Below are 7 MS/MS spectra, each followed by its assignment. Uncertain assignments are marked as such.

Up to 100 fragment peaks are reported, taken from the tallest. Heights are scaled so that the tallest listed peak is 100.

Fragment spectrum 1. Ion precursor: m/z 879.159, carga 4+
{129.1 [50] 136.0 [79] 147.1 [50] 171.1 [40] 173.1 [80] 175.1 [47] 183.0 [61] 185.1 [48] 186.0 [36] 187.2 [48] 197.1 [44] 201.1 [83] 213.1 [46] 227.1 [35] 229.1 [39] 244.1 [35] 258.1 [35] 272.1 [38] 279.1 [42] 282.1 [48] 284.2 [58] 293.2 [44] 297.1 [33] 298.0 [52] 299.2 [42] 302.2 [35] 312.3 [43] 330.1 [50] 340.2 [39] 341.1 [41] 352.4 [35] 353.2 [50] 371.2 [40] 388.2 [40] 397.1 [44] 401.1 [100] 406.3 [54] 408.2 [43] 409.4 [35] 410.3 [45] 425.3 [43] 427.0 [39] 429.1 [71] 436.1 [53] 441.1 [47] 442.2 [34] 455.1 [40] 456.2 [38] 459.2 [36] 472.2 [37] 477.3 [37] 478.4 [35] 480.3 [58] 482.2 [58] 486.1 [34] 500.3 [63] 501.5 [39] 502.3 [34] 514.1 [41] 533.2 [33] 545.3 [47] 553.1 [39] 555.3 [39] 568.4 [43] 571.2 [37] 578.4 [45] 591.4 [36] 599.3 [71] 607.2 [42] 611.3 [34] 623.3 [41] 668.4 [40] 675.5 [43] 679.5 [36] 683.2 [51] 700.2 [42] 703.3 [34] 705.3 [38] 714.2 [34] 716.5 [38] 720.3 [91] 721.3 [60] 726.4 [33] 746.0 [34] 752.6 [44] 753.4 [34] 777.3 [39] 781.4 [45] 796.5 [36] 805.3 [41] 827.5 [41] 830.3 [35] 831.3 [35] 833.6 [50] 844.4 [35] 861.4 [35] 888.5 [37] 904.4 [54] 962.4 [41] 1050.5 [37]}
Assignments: none made
Call: unknown

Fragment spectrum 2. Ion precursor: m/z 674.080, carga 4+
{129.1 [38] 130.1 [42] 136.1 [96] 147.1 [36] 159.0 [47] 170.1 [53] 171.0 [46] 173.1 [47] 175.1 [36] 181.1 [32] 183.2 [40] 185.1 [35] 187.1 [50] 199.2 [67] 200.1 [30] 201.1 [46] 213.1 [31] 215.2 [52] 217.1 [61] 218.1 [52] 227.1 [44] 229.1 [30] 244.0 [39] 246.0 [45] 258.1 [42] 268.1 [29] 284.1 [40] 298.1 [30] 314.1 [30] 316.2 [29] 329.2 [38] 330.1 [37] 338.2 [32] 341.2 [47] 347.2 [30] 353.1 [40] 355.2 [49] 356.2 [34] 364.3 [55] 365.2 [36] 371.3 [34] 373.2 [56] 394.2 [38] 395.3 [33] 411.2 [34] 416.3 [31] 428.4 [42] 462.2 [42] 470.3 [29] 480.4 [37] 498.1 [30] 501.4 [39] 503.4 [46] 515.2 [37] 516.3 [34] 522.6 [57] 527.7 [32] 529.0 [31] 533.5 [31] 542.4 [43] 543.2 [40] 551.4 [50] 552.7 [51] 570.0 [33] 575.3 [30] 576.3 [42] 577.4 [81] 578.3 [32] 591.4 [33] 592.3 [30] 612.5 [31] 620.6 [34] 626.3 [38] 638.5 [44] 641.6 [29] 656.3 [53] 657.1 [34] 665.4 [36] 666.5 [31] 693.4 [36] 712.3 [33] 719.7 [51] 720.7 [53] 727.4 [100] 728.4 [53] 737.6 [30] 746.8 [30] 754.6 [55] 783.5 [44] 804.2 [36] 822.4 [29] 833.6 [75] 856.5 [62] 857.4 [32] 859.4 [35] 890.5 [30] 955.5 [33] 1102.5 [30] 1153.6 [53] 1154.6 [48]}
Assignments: none made
Call: no confident match

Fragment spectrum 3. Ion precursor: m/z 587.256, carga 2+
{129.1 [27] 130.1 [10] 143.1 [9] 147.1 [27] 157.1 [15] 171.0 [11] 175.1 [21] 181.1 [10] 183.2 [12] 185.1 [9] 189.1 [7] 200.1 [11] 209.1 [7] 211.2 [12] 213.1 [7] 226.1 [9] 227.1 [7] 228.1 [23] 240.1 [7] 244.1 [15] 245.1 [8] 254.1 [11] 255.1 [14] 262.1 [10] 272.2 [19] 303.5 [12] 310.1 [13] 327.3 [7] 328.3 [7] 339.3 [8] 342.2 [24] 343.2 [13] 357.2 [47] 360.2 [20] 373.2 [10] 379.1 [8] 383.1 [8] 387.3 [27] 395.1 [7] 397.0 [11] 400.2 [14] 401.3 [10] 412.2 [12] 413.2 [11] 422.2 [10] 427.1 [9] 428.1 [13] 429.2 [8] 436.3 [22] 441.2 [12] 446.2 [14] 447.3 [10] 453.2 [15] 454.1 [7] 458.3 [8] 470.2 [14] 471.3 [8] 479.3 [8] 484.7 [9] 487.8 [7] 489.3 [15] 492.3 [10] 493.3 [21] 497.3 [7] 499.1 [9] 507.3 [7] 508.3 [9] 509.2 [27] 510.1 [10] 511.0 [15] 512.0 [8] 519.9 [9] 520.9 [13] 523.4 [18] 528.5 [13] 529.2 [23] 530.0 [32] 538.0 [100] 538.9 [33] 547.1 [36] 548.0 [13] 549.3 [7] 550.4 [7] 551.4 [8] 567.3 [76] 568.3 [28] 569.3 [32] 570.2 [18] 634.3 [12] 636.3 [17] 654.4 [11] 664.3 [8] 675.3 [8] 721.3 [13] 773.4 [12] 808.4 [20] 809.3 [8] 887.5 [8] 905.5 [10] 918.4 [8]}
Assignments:
| m/z | ion |
|---|---|
| 171.0 | b2-18 |
| 175.1 | y1 |
| 189.1 | b2 |
| 254.1 | y2-18 |
| 255.1 | y2-17 or b5-98(2+) |
| 272.2 | y2 |
| 373.2 | y3 |
| 412.2 | a4 |
| 422.2 | b4-18 |
| 470.2 | y4 |
| 487.8 | y9-98(2+) |
| 509.2 | b5-98 |
| 510.1 | b5-98 M+1 |
| 538.0 | precursor-98(2+) |
| 549.3 | y5-18 |
| 550.4 | y5-17 |
| 567.3 | y5 |
| 568.3 | y5 M+1 |
| 636.3 | y6-98 |
| 773.4 | y7-98 |
| 887.5 | y8-98 |
Call: TSNHS[Phospho]PPTPR
Est. probability: 98%
Formula: C45H73N16O19P; Calculated monoisotopic mass: 1172.4976 Da; Share of listed intensity explained: 29%; Organism: Mus musculus

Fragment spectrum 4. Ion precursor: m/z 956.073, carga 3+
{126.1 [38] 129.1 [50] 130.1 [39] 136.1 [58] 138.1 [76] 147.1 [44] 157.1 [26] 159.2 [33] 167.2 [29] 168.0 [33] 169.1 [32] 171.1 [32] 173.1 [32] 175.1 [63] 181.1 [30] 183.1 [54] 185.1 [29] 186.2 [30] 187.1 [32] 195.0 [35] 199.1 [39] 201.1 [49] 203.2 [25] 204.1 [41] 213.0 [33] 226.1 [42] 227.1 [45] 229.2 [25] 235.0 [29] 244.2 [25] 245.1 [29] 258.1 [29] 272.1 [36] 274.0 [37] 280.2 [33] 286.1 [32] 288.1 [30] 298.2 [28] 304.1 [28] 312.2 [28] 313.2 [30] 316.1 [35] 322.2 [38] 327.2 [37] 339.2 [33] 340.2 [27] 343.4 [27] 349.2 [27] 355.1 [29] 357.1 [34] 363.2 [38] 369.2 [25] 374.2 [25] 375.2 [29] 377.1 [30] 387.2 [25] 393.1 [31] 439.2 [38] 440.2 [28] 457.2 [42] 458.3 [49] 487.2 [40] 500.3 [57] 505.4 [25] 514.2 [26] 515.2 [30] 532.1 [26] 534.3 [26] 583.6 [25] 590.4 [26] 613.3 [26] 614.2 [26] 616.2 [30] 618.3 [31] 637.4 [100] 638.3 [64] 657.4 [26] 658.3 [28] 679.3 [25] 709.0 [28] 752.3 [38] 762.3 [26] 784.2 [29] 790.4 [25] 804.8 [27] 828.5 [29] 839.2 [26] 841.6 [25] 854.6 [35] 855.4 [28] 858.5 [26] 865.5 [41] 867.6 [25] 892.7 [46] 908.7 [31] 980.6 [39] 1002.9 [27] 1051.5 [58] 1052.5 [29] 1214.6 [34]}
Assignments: none made
Call: unassigned

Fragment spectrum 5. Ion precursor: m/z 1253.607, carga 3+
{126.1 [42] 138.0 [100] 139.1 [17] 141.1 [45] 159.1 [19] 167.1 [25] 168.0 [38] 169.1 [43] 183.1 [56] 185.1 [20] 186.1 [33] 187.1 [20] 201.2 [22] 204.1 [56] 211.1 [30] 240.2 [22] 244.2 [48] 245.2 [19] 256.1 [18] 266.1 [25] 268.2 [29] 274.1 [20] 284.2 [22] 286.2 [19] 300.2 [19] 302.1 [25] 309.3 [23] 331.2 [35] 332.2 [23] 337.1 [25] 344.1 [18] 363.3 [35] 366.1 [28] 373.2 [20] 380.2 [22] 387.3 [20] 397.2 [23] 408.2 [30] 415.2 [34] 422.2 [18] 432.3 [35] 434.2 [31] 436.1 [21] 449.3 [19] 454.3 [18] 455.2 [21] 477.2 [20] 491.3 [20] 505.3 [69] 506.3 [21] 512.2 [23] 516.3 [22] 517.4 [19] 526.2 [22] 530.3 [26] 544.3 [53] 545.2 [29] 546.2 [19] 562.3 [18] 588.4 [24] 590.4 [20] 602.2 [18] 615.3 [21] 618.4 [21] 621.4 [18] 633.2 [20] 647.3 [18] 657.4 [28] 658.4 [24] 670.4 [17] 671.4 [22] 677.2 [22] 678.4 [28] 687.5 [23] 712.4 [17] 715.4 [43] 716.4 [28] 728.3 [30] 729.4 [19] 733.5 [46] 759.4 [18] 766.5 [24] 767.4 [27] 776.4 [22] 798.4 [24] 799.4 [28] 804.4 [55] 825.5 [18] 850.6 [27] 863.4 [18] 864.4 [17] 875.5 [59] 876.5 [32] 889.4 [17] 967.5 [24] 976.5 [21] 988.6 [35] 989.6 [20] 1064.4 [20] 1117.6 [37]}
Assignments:
| m/z | ion |
|---|---|
| 159.1 | imm. W |
| 244.2 | y2 |
| 274.1 | a3 |
| 302.1 | b3 |
| 331.2 | y3 |
| 397.2 | b4-18 |
| 415.2 | b4 |
| 432.3 | y4 |
| 512.2 | b5-18 |
| 677.2 | b6 |
| 733.5 | y7 |
| 766.5 | y15(2+) |
| 804.4 | y8 |
| 850.6 | y17(2+) |
| 863.4 | b7 |
| 875.5 | y9 |
| 876.5 | y9 M+1 |
| 976.5 | b8 |
| 988.6 | y10 |
| 989.6 | y10 M+1 |
| 1117.6 | y11 |
Call: GEDLDFWLSTT[Phospho]PPPAAAPIPAPSTEELAASTITSPK
Est. probability: 70%
Runners-up: GEDLDFWLST[Phospho]TPPPAAAPIPAPSTEELAASTITSPK (15%); GEDLDFWLS[Phospho]TTPPPAAAPIPAPSTEELAASTITSPK (15%)
These differ only in where the modification sits.
Organism: Mus musculus

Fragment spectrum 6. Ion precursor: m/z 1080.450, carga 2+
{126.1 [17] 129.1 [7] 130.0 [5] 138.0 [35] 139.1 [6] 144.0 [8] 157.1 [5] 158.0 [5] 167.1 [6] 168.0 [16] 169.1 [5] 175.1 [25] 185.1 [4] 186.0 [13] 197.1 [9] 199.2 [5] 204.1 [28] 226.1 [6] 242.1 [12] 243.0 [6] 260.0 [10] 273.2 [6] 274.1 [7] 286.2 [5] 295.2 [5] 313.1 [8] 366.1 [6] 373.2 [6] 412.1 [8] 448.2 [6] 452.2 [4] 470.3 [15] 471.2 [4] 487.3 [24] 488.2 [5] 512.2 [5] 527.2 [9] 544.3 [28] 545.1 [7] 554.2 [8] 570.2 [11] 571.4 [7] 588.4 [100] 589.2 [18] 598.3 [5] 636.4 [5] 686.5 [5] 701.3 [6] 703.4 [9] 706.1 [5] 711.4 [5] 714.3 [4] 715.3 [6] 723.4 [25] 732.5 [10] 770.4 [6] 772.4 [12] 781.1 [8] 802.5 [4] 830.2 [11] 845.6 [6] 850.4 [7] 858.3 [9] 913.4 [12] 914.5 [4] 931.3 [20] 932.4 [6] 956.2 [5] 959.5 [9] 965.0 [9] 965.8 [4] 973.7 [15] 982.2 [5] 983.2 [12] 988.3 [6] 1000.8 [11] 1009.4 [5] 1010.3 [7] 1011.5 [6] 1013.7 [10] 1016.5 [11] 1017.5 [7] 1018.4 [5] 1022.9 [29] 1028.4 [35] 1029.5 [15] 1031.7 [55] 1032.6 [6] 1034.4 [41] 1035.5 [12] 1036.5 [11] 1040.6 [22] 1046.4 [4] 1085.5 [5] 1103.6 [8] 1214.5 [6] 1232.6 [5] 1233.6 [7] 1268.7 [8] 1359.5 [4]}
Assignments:
| m/z | ion |
|---|---|
| 157.1 | y1-18 |
| 175.1 | y1 or a2 |
| 185.1 | b2-18 |
| 242.1 | b3-18 |
| 260.0 | b3 |
| 286.2 | y2-17 |
| 470.3 | y4-17 |
| 471.2 | y4-17 M+1 |
| 487.3 | y4 |
| 488.2 | y4 M+1 |
| 570.2 | y5-18 |
| 588.4 | y5 |
| 703.4 | y6 |
| 723.4 | y13-98(2+) |
| 772.4 | y13(2+) |
| 802.5 | a8 |
| 830.2 | b8 |
| 850.4 | y7 |
| 959.5 | b9 |
| 1016.5 | y9-18 |
| 1022.9 | y18(2+) |
| 1028.4 | b10-98 |
| 1029.5 | b10-98 M+1 |
| 1031.7 | precursor-98(2+) |
| 1034.4 | y9 |
| 1035.5 | y9 M+1 |
| 1103.6 | y10-98 |
| 1232.6 | y11-98 |
| 1359.5 | b13-98 |
Call: DSGLEDGRES[Phospho]PSFDTPSQR
Est. probability: 90%
Runners-up: DSGLEDGRESPS[Phospho]FDTPSQR (5%)
These differ only in where the modification sits.
Formula: C84H131N26O39P; Calculated monoisotopic mass: 2158.8804 Da; Share of listed intensity explained: 46%; Organism: Mus musculus

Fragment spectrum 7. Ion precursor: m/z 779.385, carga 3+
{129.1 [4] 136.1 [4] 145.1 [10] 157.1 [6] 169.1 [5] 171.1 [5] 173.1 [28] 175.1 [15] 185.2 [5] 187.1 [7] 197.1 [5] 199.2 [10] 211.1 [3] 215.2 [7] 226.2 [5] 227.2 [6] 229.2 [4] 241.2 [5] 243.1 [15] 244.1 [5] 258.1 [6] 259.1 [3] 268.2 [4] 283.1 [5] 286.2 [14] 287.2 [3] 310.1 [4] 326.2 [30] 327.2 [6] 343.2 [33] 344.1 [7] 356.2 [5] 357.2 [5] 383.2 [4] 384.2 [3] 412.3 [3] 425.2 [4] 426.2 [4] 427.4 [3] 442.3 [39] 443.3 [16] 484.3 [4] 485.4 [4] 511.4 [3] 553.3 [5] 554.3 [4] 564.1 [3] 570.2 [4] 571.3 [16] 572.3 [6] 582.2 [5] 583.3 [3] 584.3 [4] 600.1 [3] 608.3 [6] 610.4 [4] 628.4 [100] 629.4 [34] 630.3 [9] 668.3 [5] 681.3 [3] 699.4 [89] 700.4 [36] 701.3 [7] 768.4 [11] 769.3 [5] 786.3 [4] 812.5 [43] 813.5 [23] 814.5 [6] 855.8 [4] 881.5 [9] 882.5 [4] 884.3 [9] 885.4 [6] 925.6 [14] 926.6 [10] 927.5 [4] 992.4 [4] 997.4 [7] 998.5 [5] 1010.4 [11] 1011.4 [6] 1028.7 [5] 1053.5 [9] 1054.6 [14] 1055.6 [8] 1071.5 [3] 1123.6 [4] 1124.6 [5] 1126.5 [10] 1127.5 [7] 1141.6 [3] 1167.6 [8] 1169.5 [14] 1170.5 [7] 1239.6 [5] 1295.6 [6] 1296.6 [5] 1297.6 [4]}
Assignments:
| m/z | ion |
|---|---|
| 145.1 | a2 |
| 157.1 | y1-18 |
| 173.1 | b2 |
| 175.1 | y1 |
| 229.2 | y2-17 |
| 258.1 | a3 |
| 268.2 | b3-18 |
| 286.2 | b3 |
| 326.2 | y3-17 |
| 343.2 | y3 |
| 383.2 | b4 |
| 425.2 | y4-17 |
| 442.3 | y4 |
| 443.3 | y4 M+1 |
| 484.3 | b5 |
| 571.3 | y5 or b6 |
| 628.4 | y6 or b7 |
| 681.3 | y7-18 |
| 699.4 | y7 |
| 700.4 | y7 M+1 |
| 812.5 | y8 |
| 813.5 | y8 M+1 |
| 925.6 | y9 |
| 926.6 | y9 M+1 |
| 1054.6 | y10 |
| 1055.6 | y10 M+1 |
| 1071.5 | b12-98 |
| 1167.6 | y11 |
| 1169.5 | b12 |
| 1170.5 | b12 M+1 |
Call: TALPTSGS[Phospho]STGELELLAGEVPAR
Est. probability: 30%
Runners-up: TALPTSGSS[Phospho]TGELELLAGEVPAR (30%); TALPTS[Phospho]GSSTGELELLAGEVPAR (25%); TALPTSGSST[Phospho]GELELLAGEVPAR (5%)
These differ only in where the modification sits.
Organism: Mus musculus

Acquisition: The origin of the sample is Mus musculus. Spectrometer: Orbitrap Fusion Lumos. Expect fragment mass errors of up to 0.5 m/z.